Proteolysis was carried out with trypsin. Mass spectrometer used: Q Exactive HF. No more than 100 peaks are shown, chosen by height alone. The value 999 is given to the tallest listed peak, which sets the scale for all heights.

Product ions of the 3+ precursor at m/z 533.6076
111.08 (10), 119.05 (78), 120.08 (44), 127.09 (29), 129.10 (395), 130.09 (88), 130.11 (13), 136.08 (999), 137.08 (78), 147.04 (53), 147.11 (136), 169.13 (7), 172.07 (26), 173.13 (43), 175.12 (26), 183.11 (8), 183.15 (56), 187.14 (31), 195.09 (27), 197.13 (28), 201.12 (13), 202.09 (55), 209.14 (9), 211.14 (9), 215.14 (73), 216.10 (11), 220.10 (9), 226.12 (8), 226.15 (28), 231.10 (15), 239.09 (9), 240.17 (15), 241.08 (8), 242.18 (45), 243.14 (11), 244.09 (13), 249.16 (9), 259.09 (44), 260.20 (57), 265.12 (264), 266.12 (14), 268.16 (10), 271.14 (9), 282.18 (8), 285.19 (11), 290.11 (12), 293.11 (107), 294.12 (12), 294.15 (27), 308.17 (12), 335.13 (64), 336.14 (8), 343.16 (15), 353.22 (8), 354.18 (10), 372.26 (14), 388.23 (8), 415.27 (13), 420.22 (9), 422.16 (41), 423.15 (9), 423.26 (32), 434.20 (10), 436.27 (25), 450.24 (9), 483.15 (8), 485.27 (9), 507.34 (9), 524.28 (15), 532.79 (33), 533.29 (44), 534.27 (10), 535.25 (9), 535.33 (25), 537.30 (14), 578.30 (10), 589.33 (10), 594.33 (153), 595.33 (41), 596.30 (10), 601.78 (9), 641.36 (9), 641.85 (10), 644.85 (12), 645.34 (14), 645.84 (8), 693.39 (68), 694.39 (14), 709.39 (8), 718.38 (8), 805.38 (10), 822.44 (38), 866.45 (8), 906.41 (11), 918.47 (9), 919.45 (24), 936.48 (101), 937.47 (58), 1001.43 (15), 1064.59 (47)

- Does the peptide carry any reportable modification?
  Modifications to report: none.

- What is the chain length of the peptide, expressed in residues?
  A total of 13 residues.

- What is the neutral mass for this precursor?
  The expression (m/z − 1.00728) × 3 evaluates to 1597.801 Da.

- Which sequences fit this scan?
    YEEIKNEVGNYIK, probability 99%

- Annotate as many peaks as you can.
  129.10  y1-H2O
130.09  y1-NH3
130.11  y1-H2O iso1
136.08  immonium Y
137.08  immonium Y iso1
147.11  y1
172.07  int. GN
216.10  int. NE-CO
231.10  int. EE-CO
241.08  int. EE-H2O
242.18  y2-H2O
243.14  int. KN
244.09  int. NE
259.09  int. EE
260.20  y2
265.12  a2
266.12  a2 iso1
271.14  int. VGN
293.11  b2
294.12  b2 iso1
335.13  int. GNY
336.14  int. GNY iso1
343.16  int. NEV
422.16  b3
423.26  y3
434.20  int. VGNY
485.27  int. EIKN
524.28  y9-NH3²⁺
535.25  b4
537.30  y4
589.33  y10²⁺
594.33  y5
595.33  y5 iso1
644.85  y11-H2O²⁺
645.34  y11-NH3²⁺
645.84  y11-NH3²⁺ iso1
693.39  y6
694.39  y6 iso1
718.38  y12²⁺
822.44  y7
906.41  b7
918.47  y8-H2O
919.45  y8-NH3
936.48  y8
1064.59  y9

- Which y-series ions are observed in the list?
  y1, y2, y3, y4, y5, y6, y7, y8, y9, y10 and y12.

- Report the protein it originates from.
  Elongation factor 1-alpha (DPMN_070061, A0A9D3Z4Q3), residues 167 to 179; the same sequence is also encoded elsewhere (other genes: 2).

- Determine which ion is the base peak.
  The ion observed at m/z 136.08 is immonium Y. It represents the immonium ion of tyrosine.